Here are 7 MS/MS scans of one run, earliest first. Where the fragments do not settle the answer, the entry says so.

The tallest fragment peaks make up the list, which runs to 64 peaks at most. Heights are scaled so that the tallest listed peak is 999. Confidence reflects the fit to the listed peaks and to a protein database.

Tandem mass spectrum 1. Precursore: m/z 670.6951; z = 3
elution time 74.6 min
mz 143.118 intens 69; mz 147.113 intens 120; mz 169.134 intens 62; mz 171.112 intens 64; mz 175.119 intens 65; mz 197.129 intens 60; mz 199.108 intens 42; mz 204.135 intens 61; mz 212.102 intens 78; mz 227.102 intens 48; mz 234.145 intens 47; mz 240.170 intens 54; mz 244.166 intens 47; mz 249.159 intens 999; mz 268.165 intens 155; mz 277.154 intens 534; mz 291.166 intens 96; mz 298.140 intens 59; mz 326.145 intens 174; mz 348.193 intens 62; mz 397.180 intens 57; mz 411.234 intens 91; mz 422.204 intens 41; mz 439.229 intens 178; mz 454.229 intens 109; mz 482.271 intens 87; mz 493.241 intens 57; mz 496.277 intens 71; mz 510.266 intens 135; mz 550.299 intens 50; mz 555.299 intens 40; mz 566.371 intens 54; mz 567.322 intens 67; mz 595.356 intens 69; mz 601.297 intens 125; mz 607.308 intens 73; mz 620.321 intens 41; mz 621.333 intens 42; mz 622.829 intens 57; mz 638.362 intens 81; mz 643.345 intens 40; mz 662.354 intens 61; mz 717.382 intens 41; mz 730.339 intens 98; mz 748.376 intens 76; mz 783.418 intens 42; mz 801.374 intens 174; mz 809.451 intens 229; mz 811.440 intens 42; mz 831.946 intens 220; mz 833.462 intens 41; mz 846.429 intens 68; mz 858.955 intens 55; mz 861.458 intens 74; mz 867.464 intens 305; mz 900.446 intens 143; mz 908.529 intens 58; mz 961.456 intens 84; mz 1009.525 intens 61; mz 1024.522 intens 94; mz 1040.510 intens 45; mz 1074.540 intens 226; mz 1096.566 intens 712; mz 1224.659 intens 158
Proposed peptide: YLAPNNLKPVVAEFYGSK 0.99
What each peak is:
mz 143.118 intens 69 <internal-VA-28>; mz 147.113 intens 120 <y1>; mz 169.134 intens 62 <internal-PV-28>; mz 171.112 intens 64 <internal-VA>; mz 175.119 intens 65 <none>; mz 197.129 intens 60 <internal-PV>; mz 199.108 intens 42 <none>; mz 204.135 intens 61 <none>; mz 212.102 intens 78 <internal-PN>; mz 227.102 intens 48 <none>; mz 234.145 intens 47 <y2>; mz 240.170 intens 54 <none>; mz 244.166 intens 47 <none>; mz 249.159 intens 999 <a2>; mz 268.165 intens 155 <none>; mz 277.154 intens 534 <b2>; mz 291.166 intens 96 <y3>; mz 298.140 intens 59 <none>; mz 326.145 intens 174 <internal-PNN>; mz 348.193 intens 62 <b3>; mz 397.180 intens 57 <internal-APNN>; mz 411.234 intens 91 <none>; mz 422.204 intens 41 <none>; mz 439.229 intens 178 <internal-PNNL>; mz 454.229 intens 109 <y4>; mz 482.271 intens 87 <none>; mz 493.241 intens 57 <none>; mz 496.277 intens 71 <internal-PVVAE>; mz 510.266 intens 135 <none>; mz 550.299 intens 50 <none>; mz 555.299 intens 40 <none>; mz 566.371 intens 54 <none>; mz 567.322 intens 67 <internal-PNNLK>; mz 595.356 intens 69 <none>; mz 601.297 intens 125 <y5>; mz 607.308 intens 73 <none>; mz 620.321 intens 41 <none>; mz 621.333 intens 42 <none>; mz 622.829 intens 57 <none>; mz 638.362 intens 81 <none>; mz 643.345 intens 40 <internal-PVVAEF>; mz 662.354 intens 61 <none>; mz 717.382 intens 41 <none>; mz 730.339 intens 98 <y6>; mz 748.376 intens 76 <none>; mz 783.418 intens 42 <y14^2>; mz 801.374 intens 174 <y7>; mz 809.451 intens 229 <none>; mz 811.440 intens 42 <none>; mz 831.946 intens 220 <y15^2>; mz 833.462 intens 41 <none>; mz 846.429 intens 68 <none>; mz 858.955 intens 55 <y16-17^2>; mz 861.458 intens 74 <none>; mz 867.464 intens 305 <y16^2>; mz 900.446 intens 143 <y8>; mz 908.529 intens 58 <none>; mz 961.456 intens 84 <none>; mz 1009.525 intens 61 <none>; mz 1024.522 intens 94 <none>; mz 1040.510 intens 45 <none>; mz 1074.540 intens 226 <none>; mz 1096.566 intens 712 <y10>; mz 1224.659 intens 158 <y11>

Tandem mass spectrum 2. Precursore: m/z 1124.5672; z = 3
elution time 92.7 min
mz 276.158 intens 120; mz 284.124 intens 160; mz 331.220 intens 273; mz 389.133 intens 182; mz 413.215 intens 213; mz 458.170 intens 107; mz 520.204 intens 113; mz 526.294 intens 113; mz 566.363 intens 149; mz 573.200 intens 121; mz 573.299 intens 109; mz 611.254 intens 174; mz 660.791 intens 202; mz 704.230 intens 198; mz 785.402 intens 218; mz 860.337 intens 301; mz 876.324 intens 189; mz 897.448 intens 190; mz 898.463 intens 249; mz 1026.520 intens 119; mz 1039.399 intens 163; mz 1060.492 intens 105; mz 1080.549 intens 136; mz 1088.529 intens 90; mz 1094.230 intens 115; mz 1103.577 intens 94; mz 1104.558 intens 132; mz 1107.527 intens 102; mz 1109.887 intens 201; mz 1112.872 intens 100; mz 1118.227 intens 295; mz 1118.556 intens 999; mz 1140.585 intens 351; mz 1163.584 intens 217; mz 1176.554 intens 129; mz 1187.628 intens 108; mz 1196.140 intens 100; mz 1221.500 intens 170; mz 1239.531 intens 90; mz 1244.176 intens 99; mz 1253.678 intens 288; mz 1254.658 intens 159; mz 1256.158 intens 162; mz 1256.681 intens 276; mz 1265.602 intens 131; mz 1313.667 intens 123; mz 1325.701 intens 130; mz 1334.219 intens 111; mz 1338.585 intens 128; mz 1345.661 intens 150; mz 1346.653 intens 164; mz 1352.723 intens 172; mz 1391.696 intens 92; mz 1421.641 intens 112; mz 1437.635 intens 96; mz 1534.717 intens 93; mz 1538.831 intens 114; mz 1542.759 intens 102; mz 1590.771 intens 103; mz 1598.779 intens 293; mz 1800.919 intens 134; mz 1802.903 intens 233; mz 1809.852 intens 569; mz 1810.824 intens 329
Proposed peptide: RMPC(cam)AEDYLSVVLNQLC(cam)VLHEK(me3)TPVSDR 0.35
What each peak is:
mz 276.158 intens 120 <none>; mz 284.124 intens 160 <none>; mz 331.220 intens 273 <none>; mz 389.133 intens 182 <none>; mz 413.215 intens 213 <none>; mz 458.170 intens 107 <none>; mz 520.204 intens 113 <none>; mz 526.294 intens 113 <none>; mz 566.363 intens 149 <none>; mz 573.200 intens 121 <none>; mz 573.299 intens 109 <y5>; mz 611.254 intens 174 <none>; mz 660.791 intens 202 <none>; mz 704.230 intens 198 <none>; mz 785.402 intens 218 <none>; mz 860.337 intens 301 <b7>; mz 876.324 intens 189 <none>; mz 897.448 intens 190 <none>; mz 898.463 intens 249 <none>; mz 1026.520 intens 119 <none>; mz 1039.399 intens 163 <none>; mz 1060.492 intens 105 <none>; mz 1080.549 intens 136 <none>; mz 1088.529 intens 90 <none>; mz 1094.230 intens 115 <none>; mz 1103.577 intens 94 <none>; mz 1104.558 intens 132 <none>; mz 1107.527 intens 102 <none>; mz 1109.887 intens 201 <none>; mz 1112.872 intens 100 <none>; mz 1118.227 intens 295 <none>; mz 1118.556 intens 999 <p-18^3>; mz 1140.585 intens 351 <none>; mz 1163.584 intens 217 <none>; mz 1176.554 intens 129 <none>; mz 1187.628 intens 108 <none>; mz 1196.140 intens 100 <none>; mz 1221.500 intens 170 <none>; mz 1239.531 intens 90 <none>; mz 1244.176 intens 99 <none>; mz 1253.678 intens 288 <none>; mz 1254.658 intens 159 <none>; mz 1256.158 intens 162 <none>; mz 1256.681 intens 276 <y21^2>; mz 1265.602 intens 131 <none>; mz 1313.667 intens 123 <none>; mz 1325.701 intens 130 <none>; mz 1334.219 intens 111 <none>; mz 1338.585 intens 128 <none>; mz 1345.661 intens 150 <none>; mz 1346.653 intens 164 <none>; mz 1352.723 intens 172 <none>; mz 1391.696 intens 92 <b23-17^2>; mz 1421.641 intens 112 <b12>; mz 1437.635 intens 96 <none>; mz 1534.717 intens 93 <b13>; mz 1538.831 intens 114 <none>; mz 1542.759 intens 102 <y26^2>; mz 1590.771 intens 103 <b27-17^2>; mz 1598.779 intens 293 <none>; mz 1800.919 intens 134 <none>; mz 1802.903 intens 233 <none>; mz 1809.852 intens 569 <none>; mz 1810.824 intens 329 <none>

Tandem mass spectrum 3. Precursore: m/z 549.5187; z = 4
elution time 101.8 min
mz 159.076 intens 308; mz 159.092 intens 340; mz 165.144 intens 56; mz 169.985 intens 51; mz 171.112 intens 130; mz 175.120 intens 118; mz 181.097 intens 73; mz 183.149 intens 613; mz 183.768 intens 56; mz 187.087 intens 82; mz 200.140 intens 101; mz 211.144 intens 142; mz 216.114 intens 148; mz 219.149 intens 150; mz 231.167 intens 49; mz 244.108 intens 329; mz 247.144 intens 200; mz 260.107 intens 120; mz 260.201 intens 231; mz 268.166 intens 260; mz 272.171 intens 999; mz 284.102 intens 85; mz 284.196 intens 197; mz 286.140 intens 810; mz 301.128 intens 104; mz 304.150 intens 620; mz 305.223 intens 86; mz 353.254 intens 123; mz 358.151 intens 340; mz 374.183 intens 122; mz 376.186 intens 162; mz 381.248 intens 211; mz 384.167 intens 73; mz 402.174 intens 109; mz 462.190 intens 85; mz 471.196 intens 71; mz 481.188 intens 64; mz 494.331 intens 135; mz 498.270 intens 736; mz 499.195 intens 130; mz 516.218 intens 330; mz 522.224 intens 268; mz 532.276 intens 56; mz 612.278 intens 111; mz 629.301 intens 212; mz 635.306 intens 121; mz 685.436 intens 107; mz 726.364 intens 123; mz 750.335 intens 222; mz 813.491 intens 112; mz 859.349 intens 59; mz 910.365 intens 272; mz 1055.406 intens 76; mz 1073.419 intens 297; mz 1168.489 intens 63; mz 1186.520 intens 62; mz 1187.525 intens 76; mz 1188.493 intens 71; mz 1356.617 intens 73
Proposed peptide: SAGWNIPIGLLYC(cam)DLPEPR with an aluminium ion in place of three protons (+23.958 Da) (unlocalised) 0.90
What each peak is:
mz 159.076 intens 308 <b2>; mz 159.092 intens 340 <Imm-W>; mz 165.144 intens 56 <none>; mz 169.985 intens 51 <none>; mz 171.112 intens 130 <none>; mz 175.120 intens 118 <y1>; mz 181.097 intens 73 <none>; mz 183.149 intens 613 <none>; mz 183.768 intens 56 <none>; mz 187.087 intens 82 <none>; mz 200.140 intens 101 <none>; mz 211.144 intens 142 <none>; mz 216.114 intens 148 <none>; mz 219.149 intens 150 <none>; mz 231.167 intens 49 <none>; mz 244.108 intens 329 <none>; mz 247.144 intens 200 <none>; mz 260.107 intens 120 <none>; mz 260.201 intens 231 <none>; mz 268.166 intens 260 <internal-PIG>; mz 272.171 intens 999 <y2>; mz 284.102 intens 85 <none>; mz 284.196 intens 197 <internal-IGL>; mz 286.140 intens 810 <none>; mz 301.128 intens 104 <none>; mz 304.150 intens 620 <none>; mz 305.223 intens 86 <none>; mz 353.254 intens 123 <none>; mz 358.151 intens 340 <internal-GWN>; mz 374.183 intens 122 <a4>; mz 376.186 intens 162 <none>; mz 381.248 intens 211 <internal-IPIG>; mz 384.167 intens 73 <b4-18>; mz 402.174 intens 109 <b4>; mz 462.190 intens 85 <none>; mz 471.196 intens 71 <none>; mz 481.188 intens 64 <none>; mz 494.331 intens 135 <internal-PIGLL>; mz 498.270 intens 736 <none>; mz 499.195 intens 130 <b5-17>; mz 516.218 intens 330 <b5>; mz 522.224 intens 268 <y4>; mz 532.276 intens 56 <none>; mz 612.278 intens 111 <b6-17>; mz 629.301 intens 212 <b6>; mz 635.306 intens 121 <y5>; mz 685.436 intens 107 <none>; mz 726.364 intens 123 <b7>; mz 750.335 intens 222 <y6>; mz 813.491 intens 112 <none>; mz 859.349 intens 59 <none>; mz 910.365 intens 272 <y7>; mz 1055.406 intens 76 <y8-18>; mz 1073.419 intens 297 <y8>; mz 1168.489 intens 63 <y9-18>; mz 1186.520 intens 62 <y9>; mz 1187.525 intens 76 <y9+i>; mz 1188.493 intens 71 <none>; mz 1356.617 intens 73 <y11>

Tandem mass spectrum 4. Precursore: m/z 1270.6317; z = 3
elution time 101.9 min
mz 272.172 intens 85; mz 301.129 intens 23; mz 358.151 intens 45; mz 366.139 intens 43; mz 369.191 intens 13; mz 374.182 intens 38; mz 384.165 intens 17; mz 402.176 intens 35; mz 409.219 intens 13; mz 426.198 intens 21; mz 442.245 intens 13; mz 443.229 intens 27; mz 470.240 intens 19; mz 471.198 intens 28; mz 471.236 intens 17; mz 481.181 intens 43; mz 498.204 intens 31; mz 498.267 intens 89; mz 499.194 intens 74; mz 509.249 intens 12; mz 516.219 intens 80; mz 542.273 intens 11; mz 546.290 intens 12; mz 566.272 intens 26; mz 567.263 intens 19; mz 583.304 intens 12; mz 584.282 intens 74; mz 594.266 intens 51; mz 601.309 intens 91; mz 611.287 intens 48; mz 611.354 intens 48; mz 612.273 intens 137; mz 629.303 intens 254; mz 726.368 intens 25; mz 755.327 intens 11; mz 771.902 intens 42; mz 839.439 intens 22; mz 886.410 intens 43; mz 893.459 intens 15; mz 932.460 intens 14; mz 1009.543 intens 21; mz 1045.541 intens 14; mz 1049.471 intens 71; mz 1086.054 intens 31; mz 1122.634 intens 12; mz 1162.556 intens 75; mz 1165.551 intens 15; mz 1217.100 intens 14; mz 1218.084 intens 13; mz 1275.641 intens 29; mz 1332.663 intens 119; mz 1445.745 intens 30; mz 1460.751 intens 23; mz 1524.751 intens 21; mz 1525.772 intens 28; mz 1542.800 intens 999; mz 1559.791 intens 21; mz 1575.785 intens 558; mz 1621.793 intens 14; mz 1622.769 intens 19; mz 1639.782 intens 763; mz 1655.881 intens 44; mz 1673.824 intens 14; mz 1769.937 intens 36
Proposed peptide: no confident match

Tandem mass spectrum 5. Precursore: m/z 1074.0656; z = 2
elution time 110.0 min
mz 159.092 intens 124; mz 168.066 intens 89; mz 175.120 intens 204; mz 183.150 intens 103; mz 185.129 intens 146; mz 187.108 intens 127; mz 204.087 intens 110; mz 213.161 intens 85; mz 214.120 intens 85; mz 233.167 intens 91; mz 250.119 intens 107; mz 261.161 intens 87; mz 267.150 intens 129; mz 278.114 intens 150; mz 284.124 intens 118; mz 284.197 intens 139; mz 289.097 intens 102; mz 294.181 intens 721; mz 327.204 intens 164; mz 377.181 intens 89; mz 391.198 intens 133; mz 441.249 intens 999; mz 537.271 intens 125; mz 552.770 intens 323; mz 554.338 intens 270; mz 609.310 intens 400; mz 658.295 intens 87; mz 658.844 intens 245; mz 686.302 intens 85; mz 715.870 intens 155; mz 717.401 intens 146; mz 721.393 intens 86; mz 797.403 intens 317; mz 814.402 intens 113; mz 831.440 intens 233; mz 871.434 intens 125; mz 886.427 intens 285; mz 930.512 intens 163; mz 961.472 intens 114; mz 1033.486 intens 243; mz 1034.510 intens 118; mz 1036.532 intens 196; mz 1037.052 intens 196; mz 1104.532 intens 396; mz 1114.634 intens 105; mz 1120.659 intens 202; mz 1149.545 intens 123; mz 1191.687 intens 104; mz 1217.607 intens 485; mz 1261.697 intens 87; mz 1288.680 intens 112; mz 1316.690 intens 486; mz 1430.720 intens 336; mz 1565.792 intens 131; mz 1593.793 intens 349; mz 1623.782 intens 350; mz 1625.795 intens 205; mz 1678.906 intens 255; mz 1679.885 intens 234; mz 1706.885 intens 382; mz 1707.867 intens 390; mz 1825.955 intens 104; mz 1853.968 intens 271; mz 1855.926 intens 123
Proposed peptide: ELDRD(cam)TVFALVNYIFFK 0.25; else ELD(cam)RDTVFALVNYIFFK 0.25; else E(cam)LDRDTVFALVNYIFFK 0.15
The site of the modification is ambiguous.
What each peak is, assuming the first:
mz 159.092 intens 124 <none>; mz 168.066 intens 89 <none>; mz 175.120 intens 204 <none>; mz 183.150 intens 103 <none>; mz 185.129 intens 146 <internal-AL>; mz 187.108 intens 127 <none>; mz 204.087 intens 110 <none>; mz 213.161 intens 85 <internal-LV>; mz 214.120 intens 85 <internal-VN>; mz 233.167 intens 91 <none>; mz 250.119 intens 107 <internal-NY-28>; mz 261.161 intens 87 <internal-IF>; mz 267.150 intens 129 <none>; mz 278.114 intens 150 <internal-NY>; mz 284.124 intens 118 <none>; mz 284.197 intens 139 <internal-ALV>; mz 289.097 intens 102 <none>; mz 294.181 intens 721 <y2>; mz 327.204 intens 164 <internal-LVN>; mz 377.181 intens 89 <internal-VNY>; mz 391.198 intens 133 <internal-NYI>; mz 441.249 intens 999 <y3>; mz 537.271 intens 125 <none>; mz 552.770 intens 323 <b9^2>; mz 554.338 intens 270 <y4>; mz 609.310 intens 400 <b10^2>; mz 658.295 intens 87 <none>; mz 658.844 intens 245 <b11^2>; mz 686.302 intens 85 <b5>; mz 715.870 intens 155 <b12^2>; mz 717.401 intens 146 <y5>; mz 721.393 intens 86 <none>; mz 797.403 intens 317 <b13^2>; mz 814.402 intens 113 <y6-17>; mz 831.440 intens 233 <y6>; mz 871.434 intens 125 <none>; mz 886.427 intens 285 <b7>; mz 930.512 intens 163 <y7>; mz 961.472 intens 114 <none>; mz 1033.486 intens 243 <b8>; mz 1034.510 intens 118 <none>; mz 1036.532 intens 196 <none>; mz 1037.052 intens 196 <none>; mz 1104.532 intens 396 <b9>; mz 1114.634 intens 105 <y9>; mz 1120.659 intens 202 <none>; mz 1149.545 intens 123 <none>; mz 1191.687 intens 104 <none>; mz 1217.607 intens 485 <b10>; mz 1261.697 intens 87 <y10>; mz 1288.680 intens 112 <none>; mz 1316.690 intens 486 <b11>; mz 1430.720 intens 336 <b12>; mz 1565.792 intens 131 <a13>; mz 1593.793 intens 349 <b13>; mz 1623.782 intens 350 <none>; mz 1625.795 intens 205 <none>; mz 1678.906 intens 255 <none>; mz 1679.885 intens 234 <none>; mz 1706.885 intens 382 <b14>; mz 1707.867 intens 390 <none>; mz 1825.955 intens 104 <a15>; mz 1853.968 intens 271 <b15>; mz 1855.926 intens 123 <none>

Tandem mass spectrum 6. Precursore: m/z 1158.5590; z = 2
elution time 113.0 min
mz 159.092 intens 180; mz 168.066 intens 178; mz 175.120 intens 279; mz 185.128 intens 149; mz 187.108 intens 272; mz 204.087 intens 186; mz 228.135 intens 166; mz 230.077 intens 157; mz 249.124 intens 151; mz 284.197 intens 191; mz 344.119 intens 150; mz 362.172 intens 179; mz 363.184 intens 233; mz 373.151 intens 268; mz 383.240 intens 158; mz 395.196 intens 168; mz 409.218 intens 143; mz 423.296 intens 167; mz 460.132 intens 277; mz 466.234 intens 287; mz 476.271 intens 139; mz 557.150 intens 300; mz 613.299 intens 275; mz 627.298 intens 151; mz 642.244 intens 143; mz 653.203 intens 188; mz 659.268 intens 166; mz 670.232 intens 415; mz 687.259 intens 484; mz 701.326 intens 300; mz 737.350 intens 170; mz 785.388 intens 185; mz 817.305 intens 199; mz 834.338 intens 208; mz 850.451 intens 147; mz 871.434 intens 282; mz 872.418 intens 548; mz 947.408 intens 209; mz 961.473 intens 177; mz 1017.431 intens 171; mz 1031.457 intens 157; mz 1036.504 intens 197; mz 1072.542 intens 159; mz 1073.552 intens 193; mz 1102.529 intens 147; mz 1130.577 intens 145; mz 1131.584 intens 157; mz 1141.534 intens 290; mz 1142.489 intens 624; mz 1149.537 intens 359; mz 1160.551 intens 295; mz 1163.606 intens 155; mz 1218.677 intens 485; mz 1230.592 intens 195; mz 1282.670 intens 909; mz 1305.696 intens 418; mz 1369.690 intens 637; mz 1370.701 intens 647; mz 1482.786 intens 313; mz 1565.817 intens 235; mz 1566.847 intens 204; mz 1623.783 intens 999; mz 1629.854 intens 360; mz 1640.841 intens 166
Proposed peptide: NDN(deam)DNIFLSPLSISTAFAM(ox)TK 0.55; else NDNDN(deam)IFLSPLSISTAFAM(ox)TK 0.20
The site of the modification is ambiguous.
What each peak is, assuming the first:
mz 159.092 intens 180 <none>; mz 168.066 intens 178 <none>; mz 175.120 intens 279 <none>; mz 185.128 intens 149 <none>; mz 187.108 intens 272 <none>; mz 204.087 intens 186 <none>; mz 228.135 intens 166 <none>; mz 230.077 intens 157 <b2>; mz 249.124 intens 151 <none>; mz 284.197 intens 191 <none>; mz 344.119 intens 150 <none>; mz 362.172 intens 179 <none>; mz 363.184 intens 233 <none>; mz 373.151 intens 268 <none>; mz 383.240 intens 158 <none>; mz 395.196 intens 168 <y3>; mz 409.218 intens 143 <none>; mz 423.296 intens 167 <none>; mz 460.132 intens 277 <b4>; mz 466.234 intens 287 <y4>; mz 476.271 intens 139 <none>; mz 557.150 intens 300 <b5-17>; mz 613.299 intens 275 <y5>; mz 627.298 intens 151 <none>; mz 642.244 intens 143 <none>; mz 653.203 intens 188 <none>; mz 659.268 intens 166 <a6>; mz 670.232 intens 415 <b6-17>; mz 687.259 intens 484 <b6>; mz 701.326 intens 300 <none>; mz 737.350 intens 170 <none>; mz 785.388 intens 185 <y7>; mz 817.305 intens 199 <b7-17>; mz 834.338 intens 208 <none>; mz 850.451 intens 147 <none>; mz 871.434 intens 282 <none>; mz 872.418 intens 548 <y8>; mz 947.408 intens 209 <b8>; mz 961.473 intens 177 <none>; mz 1017.431 intens 171 <none>; mz 1031.457 intens 157 <none>; mz 1036.504 intens 197 <none>; mz 1072.542 intens 159 <y10>; mz 1073.552 intens 193 <y10+i>; mz 1102.529 intens 147 <none>; mz 1130.577 intens 145 <none>; mz 1131.584 intens 157 <none>; mz 1141.534 intens 290 <none>; mz 1142.489 intens 624 <none>; mz 1149.537 intens 359 <none>; mz 1160.551 intens 295 <none>; mz 1163.606 intens 155 <none>; mz 1218.677 intens 485 <y12-64>; mz 1230.592 intens 195 <none>; mz 1282.670 intens 909 <y12>; mz 1305.696 intens 418 <none>; mz 1369.690 intens 637 <y13>; mz 1370.701 intens 647 <y13+i>; mz 1482.786 intens 313 <y14>; mz 1565.817 intens 235 <none>; mz 1566.847 intens 204 <none>; mz 1623.783 intens 999 <none>; mz 1629.854 intens 360 <y15>; mz 1640.841 intens 166 <none>

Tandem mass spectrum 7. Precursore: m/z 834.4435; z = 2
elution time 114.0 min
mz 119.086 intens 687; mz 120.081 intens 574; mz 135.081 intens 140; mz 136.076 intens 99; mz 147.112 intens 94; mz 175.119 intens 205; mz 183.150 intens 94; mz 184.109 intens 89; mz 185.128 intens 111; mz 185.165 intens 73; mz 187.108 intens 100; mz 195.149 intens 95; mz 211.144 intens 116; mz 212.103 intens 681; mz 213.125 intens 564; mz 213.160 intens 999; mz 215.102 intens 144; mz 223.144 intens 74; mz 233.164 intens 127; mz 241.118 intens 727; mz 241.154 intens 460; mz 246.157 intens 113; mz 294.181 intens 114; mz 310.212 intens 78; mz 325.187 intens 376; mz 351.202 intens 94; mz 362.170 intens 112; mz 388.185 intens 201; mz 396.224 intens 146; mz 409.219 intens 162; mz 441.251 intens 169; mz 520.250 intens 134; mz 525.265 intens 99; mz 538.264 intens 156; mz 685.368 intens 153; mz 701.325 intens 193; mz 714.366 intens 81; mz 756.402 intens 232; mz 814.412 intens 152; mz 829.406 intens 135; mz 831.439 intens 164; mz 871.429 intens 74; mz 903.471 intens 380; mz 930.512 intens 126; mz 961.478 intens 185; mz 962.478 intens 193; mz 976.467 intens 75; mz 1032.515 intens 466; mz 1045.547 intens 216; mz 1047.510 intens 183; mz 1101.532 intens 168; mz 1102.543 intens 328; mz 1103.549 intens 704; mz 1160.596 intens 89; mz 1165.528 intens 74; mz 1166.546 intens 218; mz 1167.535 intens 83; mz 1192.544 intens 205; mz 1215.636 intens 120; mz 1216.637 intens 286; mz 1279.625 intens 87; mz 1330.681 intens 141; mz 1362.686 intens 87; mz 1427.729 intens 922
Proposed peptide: (+26)-ITPNLAEFAFSLYR 0.80
What each peak is:
mz 119.086 intens 687 <none>; mz 120.081 intens 574 <Imm-F>; mz 135.081 intens 140 <none>; mz 136.076 intens 99 <Imm-Y>; mz 147.112 intens 94 <none>; mz 175.119 intens 205 <y1>; mz 183.150 intens 94 <none>; mz 184.109 intens 89 <none>; mz 185.128 intens 111 <none>; mz 185.165 intens 73 <none>; mz 187.108 intens 100 <none>; mz 195.149 intens 95 <none>; mz 211.144 intens 116 <none>; mz 212.103 intens 681 <none>; mz 213.125 intens 564 <none>; mz 213.160 intens 999 <a2>; mz 215.102 intens 144 <none>; mz 223.144 intens 74 <b2-18>; mz 233.164 intens 127 <none>; mz 241.118 intens 727 <none>; mz 241.154 intens 460 <b2>; mz 246.157 intens 113 <none>; mz 294.181 intens 114 <none>; mz 310.212 intens 78 <a3>; mz 325.187 intens 376 <internal-PNL>; mz 351.202 intens 94 <none>; mz 362.170 intens 112 <none>; mz 388.185 intens 201 <none>; mz 396.224 intens 146 <internal-PNLA>; mz 409.219 intens 162 <none>; mz 441.251 intens 169 <none>; mz 520.250 intens 134 <none>; mz 525.265 intens 99 <internal-PNLAE>; mz 538.264 intens 156 <none>; mz 685.368 intens 153 <y5>; mz 701.325 intens 193 <none>; mz 714.366 intens 81 <y12^2>; mz 756.402 intens 232 <y6>; mz 814.412 intens 152 <none>; mz 829.406 intens 135 <none>; mz 831.439 intens 164 <none>; mz 871.429 intens 74 <none>; mz 903.471 intens 380 <y7>; mz 930.512 intens 126 <none>; mz 961.478 intens 185 <none>; mz 962.478 intens 193 <none>; mz 976.467 intens 75 <none>; mz 1032.515 intens 466 <y8>; mz 1045.547 intens 216 <none>; mz 1047.510 intens 183 <none>; mz 1101.532 intens 168 <none>; mz 1102.543 intens 328 <none>; mz 1103.549 intens 704 <y9>; mz 1160.596 intens 89 <none>; mz 1165.528 intens 74 <none>; mz 1166.546 intens 218 <none>; mz 1167.535 intens 83 <none>; mz 1192.544 intens 205 <none>; mz 1215.636 intens 120 <none>; mz 1216.637 intens 286 <y10>; mz 1279.625 intens 87 <none>; mz 1330.681 intens 141 <none>; mz 1362.686 intens 87 <none>; mz 1427.729 intens 922 <y12>

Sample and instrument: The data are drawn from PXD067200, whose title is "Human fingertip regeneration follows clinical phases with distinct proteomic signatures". Source species: Homo sapiens. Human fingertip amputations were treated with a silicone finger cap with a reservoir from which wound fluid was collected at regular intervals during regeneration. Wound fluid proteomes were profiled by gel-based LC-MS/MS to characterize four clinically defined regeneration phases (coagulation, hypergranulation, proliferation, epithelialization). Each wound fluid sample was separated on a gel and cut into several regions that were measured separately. Conditions of this sample: material: wound fluid; clinical group: fingertip amputation wound; treatment: silicone finger cap. Protein cleavage by trypsin. Recorded on Q Exactive HF.